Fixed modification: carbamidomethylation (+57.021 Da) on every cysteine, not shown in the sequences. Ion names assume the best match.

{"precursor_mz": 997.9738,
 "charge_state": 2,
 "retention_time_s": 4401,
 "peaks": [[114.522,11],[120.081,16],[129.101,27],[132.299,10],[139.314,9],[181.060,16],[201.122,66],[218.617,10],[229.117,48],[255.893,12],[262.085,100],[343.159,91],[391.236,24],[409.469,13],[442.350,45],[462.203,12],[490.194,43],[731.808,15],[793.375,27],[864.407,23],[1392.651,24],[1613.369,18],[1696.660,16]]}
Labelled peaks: 391.24: y3, 793.38: y7, 864.41: y8, 1392.65: y13, 229.12: b2, 343.16: b3, 490.19: b4, 129.10: y1-H2O, 201.12: a2, 462.20: a4, 262.09: internal NM[+15.9949]
Peptide call: DINM[+15.9949]ITAEVQAGSEEMLK
Est. probability: 0.90
Modifications: oxidation on M4
Theoretical neutral mass: 1993.9336 Da
Mass error: -0.3 ppm
Explained intensity: 72%
Bonds covered: 7 of 17
Order taken from the database: D1-I2, T6-Q10, G12-E15, M16-K18

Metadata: Recorded for this sample: material: cell pellet. The protease used was trypsin. MS instrument: Q Exactive.